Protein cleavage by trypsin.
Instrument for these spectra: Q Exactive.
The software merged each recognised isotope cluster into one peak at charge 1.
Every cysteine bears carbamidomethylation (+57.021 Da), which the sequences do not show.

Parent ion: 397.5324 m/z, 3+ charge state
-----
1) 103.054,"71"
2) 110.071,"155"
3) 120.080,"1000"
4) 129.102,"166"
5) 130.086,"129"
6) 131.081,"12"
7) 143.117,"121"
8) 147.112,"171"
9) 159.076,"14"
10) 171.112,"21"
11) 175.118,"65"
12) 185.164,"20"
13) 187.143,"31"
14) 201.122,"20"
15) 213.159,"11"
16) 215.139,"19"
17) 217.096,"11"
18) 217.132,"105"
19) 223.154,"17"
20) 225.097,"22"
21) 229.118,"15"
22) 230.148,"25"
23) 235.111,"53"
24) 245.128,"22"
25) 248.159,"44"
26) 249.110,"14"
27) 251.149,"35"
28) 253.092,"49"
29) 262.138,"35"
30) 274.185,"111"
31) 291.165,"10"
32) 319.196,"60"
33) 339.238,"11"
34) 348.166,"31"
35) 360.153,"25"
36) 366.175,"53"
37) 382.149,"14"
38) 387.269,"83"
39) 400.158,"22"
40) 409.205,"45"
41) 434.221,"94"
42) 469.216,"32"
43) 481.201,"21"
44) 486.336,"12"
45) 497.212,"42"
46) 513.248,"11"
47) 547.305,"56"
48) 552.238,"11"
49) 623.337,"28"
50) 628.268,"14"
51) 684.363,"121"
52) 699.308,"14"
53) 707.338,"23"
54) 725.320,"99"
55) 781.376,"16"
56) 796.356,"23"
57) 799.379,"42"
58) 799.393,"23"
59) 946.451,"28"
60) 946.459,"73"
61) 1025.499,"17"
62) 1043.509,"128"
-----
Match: FPFDHLDATK, probability 0.99
Calculated mass: 1189.5768 Da; Precursor error: -1.2 ppm; Explained intensity: 73%; Cleavages seen: 9 of 9; Observed mass: 1189.575 Da; Order taken from the database: none
Identified fragments: 110.071 (imm H); 120.080 (imm F); 129.102 (y1-H2O); 130.086 (y1-NH3); 147.112 (y1); 201.122 (internal-LD-CO); 217.132 (a2); 223.154 (internal-HL-CO); 225.097 (internal-DH-CO); 229.118 (internal-LD); 230.148 (y2-H2O); 245.128 (b2); 248.159 (y2); 251.149 (internal-HL); 253.092 (internal-DH); 319.196 (y3); 360.153 (internal-PFD); 366.175 (internal-DHL); 400.158 (internal-FDH); 434.221 (y4); 481.201 (internal-DHLD); 497.212 (internal-PFDH); 513.248 (y9-H2O²⁺); 547.305 (y5); 684.363 (y6); 725.320 (internal-PFDHLD); 781.376 (y7-H2O); 799.393 (y7); 946.459 (y8); 1025.499 (y9-H2O); 1043.509 (y9)